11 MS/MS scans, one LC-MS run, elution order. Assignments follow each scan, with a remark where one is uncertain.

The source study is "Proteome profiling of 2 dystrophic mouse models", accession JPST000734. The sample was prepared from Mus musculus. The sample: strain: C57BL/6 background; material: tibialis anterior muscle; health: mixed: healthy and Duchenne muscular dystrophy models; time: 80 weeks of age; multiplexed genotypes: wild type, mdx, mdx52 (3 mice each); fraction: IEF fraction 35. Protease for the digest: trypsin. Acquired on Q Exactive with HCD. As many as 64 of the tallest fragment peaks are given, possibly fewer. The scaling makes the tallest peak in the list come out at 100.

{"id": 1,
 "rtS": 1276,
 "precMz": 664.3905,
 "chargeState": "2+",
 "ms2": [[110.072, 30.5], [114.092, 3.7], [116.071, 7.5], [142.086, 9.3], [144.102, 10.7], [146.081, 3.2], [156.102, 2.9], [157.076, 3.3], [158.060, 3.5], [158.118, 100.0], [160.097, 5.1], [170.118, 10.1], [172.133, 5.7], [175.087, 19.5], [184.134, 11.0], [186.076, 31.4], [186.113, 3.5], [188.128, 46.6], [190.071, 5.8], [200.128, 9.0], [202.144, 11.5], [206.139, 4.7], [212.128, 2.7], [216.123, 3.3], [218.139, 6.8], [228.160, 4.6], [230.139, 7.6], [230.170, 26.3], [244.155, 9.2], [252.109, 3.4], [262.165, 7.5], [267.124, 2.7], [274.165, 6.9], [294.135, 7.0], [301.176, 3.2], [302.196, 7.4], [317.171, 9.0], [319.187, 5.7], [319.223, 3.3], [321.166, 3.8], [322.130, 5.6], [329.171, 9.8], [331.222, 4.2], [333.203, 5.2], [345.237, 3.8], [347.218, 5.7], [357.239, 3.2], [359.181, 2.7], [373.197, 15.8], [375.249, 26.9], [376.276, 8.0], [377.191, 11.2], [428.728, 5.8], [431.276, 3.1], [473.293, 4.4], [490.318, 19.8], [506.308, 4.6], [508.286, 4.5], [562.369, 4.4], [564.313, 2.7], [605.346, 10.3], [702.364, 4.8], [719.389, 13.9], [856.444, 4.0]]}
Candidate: none found

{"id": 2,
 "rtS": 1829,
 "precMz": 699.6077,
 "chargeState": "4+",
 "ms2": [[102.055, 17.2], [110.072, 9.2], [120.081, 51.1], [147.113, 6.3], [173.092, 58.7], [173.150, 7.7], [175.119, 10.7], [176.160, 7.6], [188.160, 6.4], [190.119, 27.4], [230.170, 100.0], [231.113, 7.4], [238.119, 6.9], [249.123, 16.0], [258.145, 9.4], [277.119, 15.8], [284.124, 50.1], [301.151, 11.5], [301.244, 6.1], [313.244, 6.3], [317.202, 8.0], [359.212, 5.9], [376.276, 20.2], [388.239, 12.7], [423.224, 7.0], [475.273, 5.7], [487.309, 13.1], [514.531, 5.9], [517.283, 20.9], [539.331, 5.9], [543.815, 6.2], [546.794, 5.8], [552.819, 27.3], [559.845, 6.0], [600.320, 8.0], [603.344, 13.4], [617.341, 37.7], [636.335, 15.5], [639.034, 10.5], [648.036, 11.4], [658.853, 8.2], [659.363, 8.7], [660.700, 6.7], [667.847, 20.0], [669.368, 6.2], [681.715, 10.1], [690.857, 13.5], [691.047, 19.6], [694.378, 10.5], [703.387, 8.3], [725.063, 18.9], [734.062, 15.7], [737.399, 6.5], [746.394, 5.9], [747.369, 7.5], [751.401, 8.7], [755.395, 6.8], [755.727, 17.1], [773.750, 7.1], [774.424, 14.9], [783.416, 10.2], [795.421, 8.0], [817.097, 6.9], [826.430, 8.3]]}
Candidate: no confident match

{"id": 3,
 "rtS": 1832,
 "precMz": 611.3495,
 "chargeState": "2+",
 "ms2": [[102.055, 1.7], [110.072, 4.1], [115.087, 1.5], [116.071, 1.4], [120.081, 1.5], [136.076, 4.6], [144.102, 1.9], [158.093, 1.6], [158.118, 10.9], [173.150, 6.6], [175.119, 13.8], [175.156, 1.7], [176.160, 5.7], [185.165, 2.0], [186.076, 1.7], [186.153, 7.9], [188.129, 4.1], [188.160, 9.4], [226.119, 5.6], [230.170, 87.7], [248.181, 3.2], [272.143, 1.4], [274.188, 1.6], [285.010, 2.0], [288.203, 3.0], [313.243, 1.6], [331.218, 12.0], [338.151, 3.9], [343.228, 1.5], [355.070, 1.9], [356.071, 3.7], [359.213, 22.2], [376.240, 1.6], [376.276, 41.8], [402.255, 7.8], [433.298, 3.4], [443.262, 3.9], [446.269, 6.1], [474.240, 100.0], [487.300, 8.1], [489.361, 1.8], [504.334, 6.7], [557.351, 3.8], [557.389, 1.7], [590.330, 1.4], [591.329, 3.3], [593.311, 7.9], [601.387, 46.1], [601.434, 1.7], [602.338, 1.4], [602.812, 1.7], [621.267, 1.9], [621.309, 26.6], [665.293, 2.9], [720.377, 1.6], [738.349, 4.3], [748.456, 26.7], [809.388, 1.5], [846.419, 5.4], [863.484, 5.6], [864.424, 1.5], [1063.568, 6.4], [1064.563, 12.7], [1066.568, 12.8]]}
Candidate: no confident match

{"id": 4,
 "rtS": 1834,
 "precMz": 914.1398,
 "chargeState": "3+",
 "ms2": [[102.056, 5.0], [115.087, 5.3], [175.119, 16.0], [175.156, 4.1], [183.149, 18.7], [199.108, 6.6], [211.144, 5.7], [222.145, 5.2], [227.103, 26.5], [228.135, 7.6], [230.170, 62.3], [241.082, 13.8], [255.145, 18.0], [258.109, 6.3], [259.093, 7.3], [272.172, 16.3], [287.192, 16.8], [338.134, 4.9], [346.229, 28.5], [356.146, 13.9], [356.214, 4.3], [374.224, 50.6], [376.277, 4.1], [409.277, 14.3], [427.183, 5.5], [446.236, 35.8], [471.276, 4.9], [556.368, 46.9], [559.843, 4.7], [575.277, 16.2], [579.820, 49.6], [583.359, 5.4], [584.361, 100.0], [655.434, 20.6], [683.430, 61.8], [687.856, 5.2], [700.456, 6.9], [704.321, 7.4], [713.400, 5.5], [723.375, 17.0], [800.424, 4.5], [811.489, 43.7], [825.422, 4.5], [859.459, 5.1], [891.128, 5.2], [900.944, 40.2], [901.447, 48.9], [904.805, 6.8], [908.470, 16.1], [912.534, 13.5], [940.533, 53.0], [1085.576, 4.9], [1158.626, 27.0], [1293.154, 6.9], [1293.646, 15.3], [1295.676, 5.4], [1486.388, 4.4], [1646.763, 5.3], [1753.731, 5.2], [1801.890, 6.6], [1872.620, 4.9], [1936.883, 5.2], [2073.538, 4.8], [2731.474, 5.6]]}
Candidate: [+229.1629]-GSPIVQEPEEASEPK[+229.1629]EESSPR
Confidence: high, 99%
Competing matches: none
Formula: C111[13C]8H192N28[15N]2O43; Intensity explained: 87%; Backbone bonds with an ion: 15 of 20
Assigned peaks:
102.056 → E immonium
175.119 → y1+
183.149 → int PI-CO
199.108 → int EP-CO
211.144 → int PI
227.103 → int EP
228.135 → int VQ
230.170 → tag ion
241.082 → int EE-H2O
255.145 → y2-NH3+
258.109 → int QE
259.093 → int EE
272.172 → y2+
287.192 → b1+
338.134 → int EPE-H2O
346.229 → a2+
356.146 → int EPE
356.214 → b2-H2O+
374.224 → b2+
427.183 → int PEEA
446.236 → y4+
471.276 → b3+
556.368 → a4+
575.277 → y5+
579.820 → y8++
584.361 → b4+
655.434 → a5+
683.430 → b5+
687.856 → y10++
704.321 → y6+
713.400 → int EPK[+229.1629]E
723.375 → y11++
811.489 → b6+
900.944 → y14++
901.447 → y14++ isotope
908.470 → p-NH3+++
912.534 → a7+
940.533 → b7+
1158.626 → y8+
1295.676 → b10+

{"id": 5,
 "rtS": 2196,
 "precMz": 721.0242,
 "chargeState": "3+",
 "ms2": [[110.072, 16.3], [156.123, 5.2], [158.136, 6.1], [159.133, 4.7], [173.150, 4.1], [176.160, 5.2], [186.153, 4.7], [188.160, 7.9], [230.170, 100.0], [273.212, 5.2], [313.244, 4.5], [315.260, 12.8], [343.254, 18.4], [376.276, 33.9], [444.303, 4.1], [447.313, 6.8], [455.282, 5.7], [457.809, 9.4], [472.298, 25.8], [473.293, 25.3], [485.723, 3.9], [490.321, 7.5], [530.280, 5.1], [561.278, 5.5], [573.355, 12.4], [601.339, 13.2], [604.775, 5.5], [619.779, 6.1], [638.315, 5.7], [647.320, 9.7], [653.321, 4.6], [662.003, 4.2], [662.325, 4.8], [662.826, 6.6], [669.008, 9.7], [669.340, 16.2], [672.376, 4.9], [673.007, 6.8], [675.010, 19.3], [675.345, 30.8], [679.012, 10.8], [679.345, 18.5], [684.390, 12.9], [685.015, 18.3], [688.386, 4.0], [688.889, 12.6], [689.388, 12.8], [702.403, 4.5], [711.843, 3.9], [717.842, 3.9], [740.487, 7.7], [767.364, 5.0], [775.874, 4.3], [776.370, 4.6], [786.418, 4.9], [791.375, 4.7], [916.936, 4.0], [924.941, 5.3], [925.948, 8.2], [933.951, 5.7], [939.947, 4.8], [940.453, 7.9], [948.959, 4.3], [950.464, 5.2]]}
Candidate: no peptide assigned

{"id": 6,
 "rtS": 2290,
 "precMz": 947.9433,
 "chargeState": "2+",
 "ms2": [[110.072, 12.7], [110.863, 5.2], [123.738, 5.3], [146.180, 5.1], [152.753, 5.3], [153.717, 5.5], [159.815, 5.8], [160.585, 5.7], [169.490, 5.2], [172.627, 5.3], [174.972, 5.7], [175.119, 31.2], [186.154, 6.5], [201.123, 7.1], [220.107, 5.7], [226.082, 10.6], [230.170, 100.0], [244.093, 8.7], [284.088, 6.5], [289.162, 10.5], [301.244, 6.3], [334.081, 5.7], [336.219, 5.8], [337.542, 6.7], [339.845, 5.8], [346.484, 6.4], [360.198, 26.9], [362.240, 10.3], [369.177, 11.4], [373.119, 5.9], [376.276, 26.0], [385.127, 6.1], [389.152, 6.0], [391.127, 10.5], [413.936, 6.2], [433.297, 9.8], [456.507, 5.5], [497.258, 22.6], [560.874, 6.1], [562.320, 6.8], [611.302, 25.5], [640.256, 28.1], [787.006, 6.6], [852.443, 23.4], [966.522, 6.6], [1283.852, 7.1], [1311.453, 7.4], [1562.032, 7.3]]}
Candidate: no peptide assigned

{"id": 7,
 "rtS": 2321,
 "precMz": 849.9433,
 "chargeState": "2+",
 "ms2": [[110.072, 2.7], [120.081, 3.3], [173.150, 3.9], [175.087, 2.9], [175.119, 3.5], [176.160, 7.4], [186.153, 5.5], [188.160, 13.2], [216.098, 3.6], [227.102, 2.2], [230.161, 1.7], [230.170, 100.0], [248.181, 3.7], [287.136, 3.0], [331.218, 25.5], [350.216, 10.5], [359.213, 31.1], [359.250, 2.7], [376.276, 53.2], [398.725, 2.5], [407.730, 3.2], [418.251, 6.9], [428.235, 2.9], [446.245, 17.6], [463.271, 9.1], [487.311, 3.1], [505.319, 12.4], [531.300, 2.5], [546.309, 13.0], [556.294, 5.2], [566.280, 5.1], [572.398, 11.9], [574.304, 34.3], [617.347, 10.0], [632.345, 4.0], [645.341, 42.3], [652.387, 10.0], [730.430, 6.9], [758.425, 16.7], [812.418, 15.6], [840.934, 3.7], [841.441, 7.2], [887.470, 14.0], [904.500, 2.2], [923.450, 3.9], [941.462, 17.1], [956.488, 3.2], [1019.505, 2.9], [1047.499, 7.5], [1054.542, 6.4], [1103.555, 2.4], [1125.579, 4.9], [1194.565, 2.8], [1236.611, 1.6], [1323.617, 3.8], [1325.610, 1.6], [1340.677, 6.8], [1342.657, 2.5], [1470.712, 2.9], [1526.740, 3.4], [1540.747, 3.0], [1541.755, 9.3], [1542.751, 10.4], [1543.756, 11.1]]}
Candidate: [+229.1629]-ESQAIEC[+57.0215]FEK[+229.1629]
Confidence: high, 99%
Competing matches: none
Formula: C68[13C]8H121N15[15N]2O24S; Intensity explained: 77%; Backbone bonds with an ion: 9 of 9
Assigned peaks:
120.081 → F immonium
216.098 → int SQ
230.170 → tag ion
287.136 → int SQA
331.218 → a1+
359.213 → b1+
359.250 → y1-NH3+
376.276 → y1+
418.251 → a2+
428.235 → b2-H2O+
446.245 → b2+
487.311 → y2-H2O+
505.319 → y2+
546.309 → a3+
556.294 → b3-H2O+
574.304 → b3+
617.347 → a4+
645.341 → b4+
652.387 → y3+
730.430 → a5+
758.425 → b5+
812.418 → y4+
840.934 → p-H2O++
841.441 → p-H2O++ isotope
887.470 → b6+
923.450 → y5-H2O+
941.462 → y5+
1019.505 → a7+
1047.499 → b7+
1054.542 → y6+
1125.579 → y7+
1194.565 → b8+
1236.611 → y8-NH3+
1323.617 → b9+
1340.677 → y9+

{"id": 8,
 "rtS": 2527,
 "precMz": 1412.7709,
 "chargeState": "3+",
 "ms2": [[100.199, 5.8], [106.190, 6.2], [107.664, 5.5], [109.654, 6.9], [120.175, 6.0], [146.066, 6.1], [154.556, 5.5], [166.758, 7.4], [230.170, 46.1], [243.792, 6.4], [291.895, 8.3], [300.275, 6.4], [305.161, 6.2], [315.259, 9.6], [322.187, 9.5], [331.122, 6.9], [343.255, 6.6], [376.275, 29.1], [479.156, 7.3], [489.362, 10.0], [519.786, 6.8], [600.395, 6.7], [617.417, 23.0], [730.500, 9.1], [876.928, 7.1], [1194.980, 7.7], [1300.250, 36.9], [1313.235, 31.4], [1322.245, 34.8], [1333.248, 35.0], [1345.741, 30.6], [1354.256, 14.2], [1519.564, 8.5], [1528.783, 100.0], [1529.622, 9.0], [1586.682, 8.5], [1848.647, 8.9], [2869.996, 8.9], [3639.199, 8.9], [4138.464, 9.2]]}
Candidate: no confident match

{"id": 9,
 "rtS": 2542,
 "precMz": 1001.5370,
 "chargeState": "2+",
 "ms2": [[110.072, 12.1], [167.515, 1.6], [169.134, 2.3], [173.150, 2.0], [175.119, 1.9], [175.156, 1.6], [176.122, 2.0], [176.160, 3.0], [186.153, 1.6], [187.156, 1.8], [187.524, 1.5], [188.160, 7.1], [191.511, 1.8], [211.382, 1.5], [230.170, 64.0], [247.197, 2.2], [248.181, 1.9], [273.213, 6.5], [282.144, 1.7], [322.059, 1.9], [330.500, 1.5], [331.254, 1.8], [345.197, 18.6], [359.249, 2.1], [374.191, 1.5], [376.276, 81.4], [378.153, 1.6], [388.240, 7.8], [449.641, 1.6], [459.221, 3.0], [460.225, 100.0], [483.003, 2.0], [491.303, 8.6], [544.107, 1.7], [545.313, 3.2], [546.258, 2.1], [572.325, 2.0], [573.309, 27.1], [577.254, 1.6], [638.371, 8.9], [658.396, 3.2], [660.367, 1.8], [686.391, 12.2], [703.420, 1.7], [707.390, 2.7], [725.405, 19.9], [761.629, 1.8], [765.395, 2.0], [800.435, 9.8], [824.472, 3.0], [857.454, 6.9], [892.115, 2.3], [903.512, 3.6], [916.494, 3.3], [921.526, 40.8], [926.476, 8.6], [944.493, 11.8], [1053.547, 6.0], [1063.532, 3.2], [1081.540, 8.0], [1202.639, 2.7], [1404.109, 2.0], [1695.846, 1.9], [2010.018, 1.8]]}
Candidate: [+229.1629]-DDILNGSHPVSFDK[+229.1629]
Confidence: high, 99%
Competing matches: none
Formula: C83[13C]8H142N20[15N]2O28; Intensity explained: 85%; Backbone bonds with an ion: 13 of 13
Assigned peaks:
110.072 → H immonium
230.170 → tag ion
345.197 → b1+
359.249 → y1-NH3+
376.276 → y1+
460.225 → b2+
491.303 → y2+
545.313 → a3+
546.258 → int PVSFD
573.309 → b3+
638.371 → y3+
658.396 → a4+
686.391 → b4+
707.390 → y4-H2O+
725.405 → y4+
800.435 → b5+
824.472 → y5+
857.454 → b6+
903.512 → y6-H2O+
916.494 → a7+
921.526 → y6+
926.476 → b7-H2O+
944.493 → b7+
1053.547 → a8+
1063.532 → b8-H2O+
1081.540 → b8+
1202.639 → y9+

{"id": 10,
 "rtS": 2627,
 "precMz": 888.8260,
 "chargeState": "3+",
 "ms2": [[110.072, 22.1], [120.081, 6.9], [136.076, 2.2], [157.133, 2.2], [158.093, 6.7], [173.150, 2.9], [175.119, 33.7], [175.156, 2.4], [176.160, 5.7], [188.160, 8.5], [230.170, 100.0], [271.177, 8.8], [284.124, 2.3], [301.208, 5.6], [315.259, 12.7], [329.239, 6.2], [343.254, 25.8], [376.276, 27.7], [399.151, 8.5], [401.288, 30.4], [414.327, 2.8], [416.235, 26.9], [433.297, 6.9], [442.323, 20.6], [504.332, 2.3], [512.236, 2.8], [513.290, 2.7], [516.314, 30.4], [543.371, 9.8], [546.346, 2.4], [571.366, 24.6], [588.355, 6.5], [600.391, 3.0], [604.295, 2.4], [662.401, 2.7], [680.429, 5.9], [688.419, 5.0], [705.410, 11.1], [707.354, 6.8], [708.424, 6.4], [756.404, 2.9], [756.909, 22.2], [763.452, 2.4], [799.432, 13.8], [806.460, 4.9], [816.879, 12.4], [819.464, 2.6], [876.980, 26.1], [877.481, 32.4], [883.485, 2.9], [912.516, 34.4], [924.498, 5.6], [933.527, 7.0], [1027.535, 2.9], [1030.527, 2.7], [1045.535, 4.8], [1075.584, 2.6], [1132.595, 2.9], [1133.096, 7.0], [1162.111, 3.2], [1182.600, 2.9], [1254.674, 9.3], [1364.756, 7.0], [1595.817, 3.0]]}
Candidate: [+229.1629]-LVEHSEQK[+229.1629]VEDLPADDILR
Confidence: high, 99%
Competing matches: none
Formula: C111[13C]8H196N28[15N]2O38; Intensity explained: 69%; Backbone bonds with an ion: 12 of 18
Assigned peaks:
110.072 → H immonium
158.093 → y1-NH3+
175.119 → y1+
230.170 → tag ion
271.177 → y2-NH3+
284.124 → int PAD
315.259 → a1+
343.254 → b1+
399.151 → int PADD
401.288 → y3+
414.327 → a2+
442.323 → b2+
512.236 → int PADDI
516.314 → y4+
543.371 → a3+
571.366 → b3+
680.429 → a4+
705.410 → b8++
708.424 → b4+
799.432 → y7+
819.464 → b10++
876.980 → b11++
877.481 → b11++ isotope
912.516 → y8+
924.498 → b6+
933.527 → b12++
1027.535 → y9+
1132.595 → b16++
1133.096 → b16++ isotope

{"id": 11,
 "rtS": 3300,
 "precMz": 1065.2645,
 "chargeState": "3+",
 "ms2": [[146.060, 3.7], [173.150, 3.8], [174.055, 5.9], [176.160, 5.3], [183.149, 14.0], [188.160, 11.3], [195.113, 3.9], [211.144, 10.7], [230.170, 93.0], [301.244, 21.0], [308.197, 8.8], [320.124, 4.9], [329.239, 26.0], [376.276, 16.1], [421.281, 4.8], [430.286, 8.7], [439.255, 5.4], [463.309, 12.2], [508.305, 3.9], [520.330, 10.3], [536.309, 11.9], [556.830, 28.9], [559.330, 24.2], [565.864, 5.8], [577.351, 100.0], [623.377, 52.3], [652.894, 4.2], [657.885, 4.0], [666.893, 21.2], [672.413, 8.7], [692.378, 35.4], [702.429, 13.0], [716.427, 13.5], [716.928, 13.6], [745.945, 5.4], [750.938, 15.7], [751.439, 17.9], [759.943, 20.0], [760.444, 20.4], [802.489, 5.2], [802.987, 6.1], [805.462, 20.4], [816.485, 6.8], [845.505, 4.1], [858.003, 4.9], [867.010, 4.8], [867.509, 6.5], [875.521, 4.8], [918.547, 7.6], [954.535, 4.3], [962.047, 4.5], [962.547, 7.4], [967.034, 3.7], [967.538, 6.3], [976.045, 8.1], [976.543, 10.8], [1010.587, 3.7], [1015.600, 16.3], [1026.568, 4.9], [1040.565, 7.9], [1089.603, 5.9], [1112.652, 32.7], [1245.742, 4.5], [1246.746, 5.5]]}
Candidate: not identified